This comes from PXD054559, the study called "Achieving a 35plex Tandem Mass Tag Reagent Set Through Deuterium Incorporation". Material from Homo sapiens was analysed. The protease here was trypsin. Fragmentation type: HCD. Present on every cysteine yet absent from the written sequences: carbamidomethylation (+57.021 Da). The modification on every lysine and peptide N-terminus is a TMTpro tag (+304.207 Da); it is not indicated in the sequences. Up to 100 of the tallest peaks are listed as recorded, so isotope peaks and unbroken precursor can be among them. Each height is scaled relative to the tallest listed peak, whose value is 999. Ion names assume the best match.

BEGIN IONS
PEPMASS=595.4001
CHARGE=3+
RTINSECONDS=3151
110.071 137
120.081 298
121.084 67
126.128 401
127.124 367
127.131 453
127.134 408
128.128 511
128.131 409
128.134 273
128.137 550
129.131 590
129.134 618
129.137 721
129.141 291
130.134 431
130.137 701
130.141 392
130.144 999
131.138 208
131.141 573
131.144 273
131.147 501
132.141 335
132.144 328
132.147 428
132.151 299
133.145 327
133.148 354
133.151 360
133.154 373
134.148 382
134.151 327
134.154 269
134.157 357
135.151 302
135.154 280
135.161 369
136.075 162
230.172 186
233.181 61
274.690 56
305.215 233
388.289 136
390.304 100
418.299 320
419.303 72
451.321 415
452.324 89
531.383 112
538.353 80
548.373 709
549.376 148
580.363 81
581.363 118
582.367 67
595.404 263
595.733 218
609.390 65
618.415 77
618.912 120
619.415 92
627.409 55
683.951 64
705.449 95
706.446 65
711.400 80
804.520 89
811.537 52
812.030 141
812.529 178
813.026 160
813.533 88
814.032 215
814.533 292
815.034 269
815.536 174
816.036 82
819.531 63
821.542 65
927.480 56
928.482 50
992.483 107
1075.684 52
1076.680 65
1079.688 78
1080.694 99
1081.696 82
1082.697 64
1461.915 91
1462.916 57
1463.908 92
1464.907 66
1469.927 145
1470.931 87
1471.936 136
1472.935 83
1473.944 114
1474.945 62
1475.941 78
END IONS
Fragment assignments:
126.128: reporter ion
127.124: reporter ion
127.131: reporter ion
127.134: reporter ion
128.128: reporter ion
128.131: reporter ion
128.134: reporter ion
128.137: reporter ion
129.131: reporter ion
129.134: reporter ion
129.137: reporter ion
129.141: reporter ion
130.134: reporter ion
130.137: reporter ion
130.141: reporter ion
130.144: reporter ion
131.138: reporter ion
131.141: reporter ion
131.144: reporter ion
131.147: reporter ion
132.141: reporter ion
132.144: reporter ion
132.147: reporter ion
132.151: reporter ion
133.145: reporter ion
133.148: reporter ion
133.151: reporter ion
133.154: reporter ion
134.148: reporter ion
134.151: reporter ion
134.154: reporter ion
134.157: reporter ion
135.151: reporter ion
135.154: reporter ion
135.161: reporter ion
274.690: y2²⁺
305.215: whole tag
390.304: a1
418.299: b1
419.303: b1+i
451.321: y1
452.324: y1+i
531.383: b2
548.373: y2
549.376: y2+i
595.404: precursor³⁺
595.733: precursor³⁺+i
618.415: b3
618.912: b6²⁺
619.415: internal SVK
627.409: y6²⁺
683.951: y7²⁺
705.449: b4
706.446: internal SSVK
804.520: b5
Potential peptides: {"LLSSVKPK": 0.99}
Chemical formula: C64[13C]21H149N13[15N]6O20; Theoretical neutral mass: 1783.1753 Da; Precursor error: +1.8 ppm; Explained intensity: 78%; Bond coverage: 7 of 7; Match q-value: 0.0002; Neutral mass: 1783.178 Da; Order not shown by the fragments: none